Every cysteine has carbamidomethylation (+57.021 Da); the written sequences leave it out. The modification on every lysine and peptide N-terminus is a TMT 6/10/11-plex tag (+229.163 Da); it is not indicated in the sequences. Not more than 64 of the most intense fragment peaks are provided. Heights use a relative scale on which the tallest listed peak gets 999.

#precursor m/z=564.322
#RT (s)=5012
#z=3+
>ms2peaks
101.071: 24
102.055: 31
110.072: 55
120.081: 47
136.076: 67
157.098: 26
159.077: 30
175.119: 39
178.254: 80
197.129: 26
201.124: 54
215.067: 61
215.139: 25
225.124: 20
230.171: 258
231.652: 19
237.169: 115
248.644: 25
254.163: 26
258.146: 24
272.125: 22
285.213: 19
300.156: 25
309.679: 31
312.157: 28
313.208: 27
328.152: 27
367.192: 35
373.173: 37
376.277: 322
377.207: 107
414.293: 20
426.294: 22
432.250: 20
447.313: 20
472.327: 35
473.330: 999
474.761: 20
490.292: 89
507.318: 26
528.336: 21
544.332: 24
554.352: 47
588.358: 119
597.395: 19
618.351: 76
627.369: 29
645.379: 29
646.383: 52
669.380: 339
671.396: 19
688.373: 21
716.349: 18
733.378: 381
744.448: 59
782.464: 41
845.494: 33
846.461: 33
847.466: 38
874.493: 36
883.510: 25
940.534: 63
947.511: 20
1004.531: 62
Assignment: M(ox)LQDITGVDPK
Confidence in the match: confident, 99%
Alternative assignments: n/a
Monoisotopic mass: 1689.9377 Da; Share of listed intensity explained: 76%; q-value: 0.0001; Source protein: DNA polymerase III PolC-type (polC, B8FYI4); Residues: 1105-1115; Protein's organism: Desulfitobacterium hafniense; Precursor neutral mass: 1689.944 Da
Explained peaks:
101.07: Imm-Q
157.10: internal-GV
159.08: internal-TG
197.13: internal-IT-H2O
215.14: internal-IT
230.17: intact tag
237.17: y2²⁺
258.15: internal-TGV
272.13: internal-GVD
312.16: internal-VDP
373.17: internal-TGVD
376.28: y1
377.21: b1
426.29: b2-CH4SO
473.33: y2
490.29: b2
554.35: b3-CH4SO
588.36: y3
618.35: b3
669.38: b4-CH4SO
716.35: b4-NH3
733.38: b4
744.45: y5
782.46: b5-CH4SO
845.49: y6
846.46: b5
883.51: b6-CH4SO
940.53: b7-CH4SO
947.51: b6
1004.53: b7

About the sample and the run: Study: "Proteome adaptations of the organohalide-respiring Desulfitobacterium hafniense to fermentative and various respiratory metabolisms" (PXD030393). Material from Desulfitobacterium hafniense DCB-2 was analysed. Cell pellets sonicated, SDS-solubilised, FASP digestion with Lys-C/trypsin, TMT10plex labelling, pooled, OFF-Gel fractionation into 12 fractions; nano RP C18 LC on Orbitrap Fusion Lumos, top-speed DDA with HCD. Experimental condition: strain: DCB-2; material: cells; extract: OFF-Gel peptide fraction; fraction: 01. Digested with trypsin. Fragment spectra were generated by HCD and measured on Orbitrap Fusion Lumos.